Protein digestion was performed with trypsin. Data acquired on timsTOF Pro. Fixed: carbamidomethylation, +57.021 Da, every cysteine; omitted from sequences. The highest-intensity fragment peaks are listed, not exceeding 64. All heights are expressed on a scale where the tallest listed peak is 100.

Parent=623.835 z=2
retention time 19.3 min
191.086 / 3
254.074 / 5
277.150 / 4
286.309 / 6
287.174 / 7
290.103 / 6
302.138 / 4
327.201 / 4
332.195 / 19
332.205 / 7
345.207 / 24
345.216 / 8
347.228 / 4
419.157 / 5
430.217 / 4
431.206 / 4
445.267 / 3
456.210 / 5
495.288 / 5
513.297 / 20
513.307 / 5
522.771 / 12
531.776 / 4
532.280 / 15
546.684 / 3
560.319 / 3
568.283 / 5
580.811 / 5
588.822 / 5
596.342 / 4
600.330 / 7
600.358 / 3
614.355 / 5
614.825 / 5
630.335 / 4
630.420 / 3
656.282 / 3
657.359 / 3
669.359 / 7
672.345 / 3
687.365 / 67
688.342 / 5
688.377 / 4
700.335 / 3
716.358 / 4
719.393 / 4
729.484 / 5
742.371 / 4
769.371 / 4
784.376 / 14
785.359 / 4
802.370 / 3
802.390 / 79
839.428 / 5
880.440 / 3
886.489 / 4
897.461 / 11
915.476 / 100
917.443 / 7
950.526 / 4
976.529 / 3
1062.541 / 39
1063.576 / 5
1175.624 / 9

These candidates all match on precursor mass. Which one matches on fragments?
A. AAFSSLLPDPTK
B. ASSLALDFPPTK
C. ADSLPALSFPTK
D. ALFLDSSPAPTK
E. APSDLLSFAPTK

D: ALFLDSSPAPTK. Per candidate, the matched b and y ions number 2 for A, 2 for B, 2 for C, 10 for D and 2 for E.

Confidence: 99%
Peak assignments: 327.201 (y3-18), 332.195 (b3), 345.216 (y3), 495.288 (y5-18), 513.307 (y5), 522.771 (y10-18^2), 531.776 (y10^2), 600.330 (y6), 614.825 (parent-18^2), 669.359 (y7-18), 687.365 (y7), 716.358 (b7-18), 784.376 (y8-18), 785.359 (y8-17), 802.390 (y8), 897.461 (y9-18), 915.476 (y9), 1062.541 (y10), 1175.624 (y11)